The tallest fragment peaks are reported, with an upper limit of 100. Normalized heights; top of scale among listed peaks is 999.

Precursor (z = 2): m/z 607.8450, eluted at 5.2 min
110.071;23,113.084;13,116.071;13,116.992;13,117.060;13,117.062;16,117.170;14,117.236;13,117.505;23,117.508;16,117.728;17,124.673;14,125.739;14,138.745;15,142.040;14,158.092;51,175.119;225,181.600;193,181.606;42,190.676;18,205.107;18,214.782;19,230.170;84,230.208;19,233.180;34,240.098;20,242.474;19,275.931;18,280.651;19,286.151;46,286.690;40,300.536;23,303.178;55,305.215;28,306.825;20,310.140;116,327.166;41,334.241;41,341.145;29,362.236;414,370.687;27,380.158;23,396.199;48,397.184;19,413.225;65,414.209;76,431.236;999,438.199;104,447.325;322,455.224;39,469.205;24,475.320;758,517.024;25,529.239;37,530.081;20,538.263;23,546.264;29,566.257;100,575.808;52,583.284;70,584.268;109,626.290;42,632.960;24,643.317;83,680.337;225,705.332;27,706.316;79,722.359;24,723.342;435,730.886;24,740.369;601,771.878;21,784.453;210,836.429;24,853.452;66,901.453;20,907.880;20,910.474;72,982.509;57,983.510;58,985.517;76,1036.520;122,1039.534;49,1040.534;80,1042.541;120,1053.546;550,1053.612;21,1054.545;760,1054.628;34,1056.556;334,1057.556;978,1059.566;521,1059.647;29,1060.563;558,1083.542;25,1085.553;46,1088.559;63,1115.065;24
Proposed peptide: (tmtpro)-GIPPDQQR (prob. 99%)
Molecular formula: C46[13C]7H88N14[15N]2O16; Precursor error: +1.2 ppm; Share of listed intensity explained: 44%; Bonds covered: 7 of 7; Precursor neutral mass: 1213.675 Da; Residues whose order the peaks leave open: none
Assigned peaks: y1-NH3 158.092, y1 175.119, y2-NH3 286.151, y2 303.178, cleaved tag 305.215, int PPD 310.140, a1 334.241, int PDQ 341.145, b1 362.236, y6++ 370.687, y3-H2O 413.225, y3-NH3 414.209, y3 431.236, int PPDQ 438.199, a2 447.325, int PDQQ 469.205, b2 475.320, y4-NH3 529.239, y4 546.264, int PPDQQ 566.257, y5-NH3 626.290, y5 643.317, y6-H2O 722.359, y6-NH3 723.342, y6 740.369, b5 784.453, y7-NH3 836.429, y7 853.452

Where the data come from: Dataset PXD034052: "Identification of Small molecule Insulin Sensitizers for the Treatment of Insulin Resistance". organism=Mus musculus. Recorded for this sample: multiplex: pooled TMTpro-16plex channels of mixed experimental conditions. For digestion, trypsin was used. The instrument in this experiment was Orbitrap Eclipse; ions were fragmented by HCD.